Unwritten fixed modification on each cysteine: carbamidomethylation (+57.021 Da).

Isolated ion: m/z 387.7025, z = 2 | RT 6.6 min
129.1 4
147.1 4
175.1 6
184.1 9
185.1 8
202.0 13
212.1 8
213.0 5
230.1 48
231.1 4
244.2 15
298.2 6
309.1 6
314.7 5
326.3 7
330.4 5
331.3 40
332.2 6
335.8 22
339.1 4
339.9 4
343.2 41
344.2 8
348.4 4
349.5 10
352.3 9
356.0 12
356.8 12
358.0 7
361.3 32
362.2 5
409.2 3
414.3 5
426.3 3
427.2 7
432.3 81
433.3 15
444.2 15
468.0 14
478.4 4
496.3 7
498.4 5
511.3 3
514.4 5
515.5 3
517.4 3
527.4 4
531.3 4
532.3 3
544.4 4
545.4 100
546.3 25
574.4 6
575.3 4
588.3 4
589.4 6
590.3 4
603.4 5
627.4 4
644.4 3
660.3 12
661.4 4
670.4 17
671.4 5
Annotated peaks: y1-H2O 129.1; y1 147.1; a2 202.0; b2-H2O 212.1; b2 230.1; y2 244.2; y3 331.3; b3 343.2; y4-H2O 414.3; b4-NH3 427.2; y4 432.3; y4 isotope 433.3; b4 444.2; y5-H2O 527.4; b5 531.3; y5 545.4; y5 isotope 546.3; y6 660.3; y6 isotope 661.4
Candidates:
  NDLTSPK (near certain)
Share of listed intensity explained: 59%; Cleavages seen: 6 of 6; Peptide ends: one end was not made by the enzyme; Order taken from the database: none

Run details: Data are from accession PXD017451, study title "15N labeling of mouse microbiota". The protease used was trypsin. Mass spectrometer: LTQ Orbitrap Elite. Fragmentation method: CID. Fragment m/z values are accurate only to about 0.5.